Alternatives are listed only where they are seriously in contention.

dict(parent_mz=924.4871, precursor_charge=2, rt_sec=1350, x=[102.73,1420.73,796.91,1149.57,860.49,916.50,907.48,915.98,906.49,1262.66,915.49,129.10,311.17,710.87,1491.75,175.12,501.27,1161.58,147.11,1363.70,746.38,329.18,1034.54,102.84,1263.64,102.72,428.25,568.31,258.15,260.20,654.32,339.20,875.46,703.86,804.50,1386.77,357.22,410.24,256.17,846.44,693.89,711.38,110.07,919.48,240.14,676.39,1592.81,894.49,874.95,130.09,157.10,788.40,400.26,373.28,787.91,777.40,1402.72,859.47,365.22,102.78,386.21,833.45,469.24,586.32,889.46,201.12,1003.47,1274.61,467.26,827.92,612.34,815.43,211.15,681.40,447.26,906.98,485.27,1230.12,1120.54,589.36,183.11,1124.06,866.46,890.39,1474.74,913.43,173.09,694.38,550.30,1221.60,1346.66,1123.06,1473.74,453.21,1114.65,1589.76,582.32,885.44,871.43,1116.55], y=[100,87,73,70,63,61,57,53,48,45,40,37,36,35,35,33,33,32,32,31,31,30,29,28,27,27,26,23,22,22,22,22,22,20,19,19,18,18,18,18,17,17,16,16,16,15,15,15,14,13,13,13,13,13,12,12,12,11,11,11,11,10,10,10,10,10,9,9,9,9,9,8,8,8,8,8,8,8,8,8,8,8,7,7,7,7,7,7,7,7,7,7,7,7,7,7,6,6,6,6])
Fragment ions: [(147.11, "y1"), (260.20, "y2"), (373.28, "y3"), (589.36, "y5"), (676.39, "y6"), (1034.54, "y9"), (1149.57, "y10"), (1262.66, "y11"), (1363.70, "y12"), (1420.73, "y13"), (710.87, "y13 2+"), (1491.75, "y14"), (746.38, "y14 2+"), (1592.81, "y15"), (796.91, "y15 2+"), (846.44, "y16 2+"), (874.95, "y17 2+"), (157.10, "b2"), (256.17, "b3"), (357.22, "b4"), (428.25, "b5"), (485.27, "b6"), (1346.66, "b14"), (130.09, "y1-NH3"), (1402.72, "y13-H2O"), (1473.74, "y14-H2O"), (1474.74, "y14-NH3"), (787.91, "y15-H2O 2+"), (788.40, "y15-NH3 2+"), (339.20, "b4-H2O"), (410.24, "b5-H2O"), (467.26, "b6-H2O"), (568.31, "b7-H2O"), (681.40, "b8-H2O"), (129.10, "a2"), (400.26, "a5"), (915.49, "precursor-H2O 2+"), (173.09, "int. TA"), (183.11, "int. VT-H2O"), (201.12, "int. VT"), (240.14, "int. GVT-H2O"), (258.15, "int. GVT"), (329.18, "int. GVTA"), (875.46, "y17 2+ isotope"), (915.98, "precursor-H2O 2+ isotope")]
Likeliest peptide: VGVTAGTIDDDKSSELLK
Probability correct: 99%
Mass error: +3.9 ppm | Share of listed intensity explained: 52% | Bond coverage: 15 of 17 | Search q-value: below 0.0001 | Order taken from the database: D10-K12

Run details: Organisms in this study: Nitratidesulfovibrio vulgaris str. Hildenborough and Methanococcus maripaludis S2. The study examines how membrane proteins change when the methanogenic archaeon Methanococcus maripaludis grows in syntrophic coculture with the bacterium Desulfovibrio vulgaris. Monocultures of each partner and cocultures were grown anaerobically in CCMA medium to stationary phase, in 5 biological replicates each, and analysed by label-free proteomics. Recorded for this sample: material: whole cells; medium: CCMA medium, anaerobic, 37 °C; time: stationary phase. Proteins were cut into peptides with trypsin. Acquisition details: instrument Orbitrap Exploris 480, fragmentation HCD.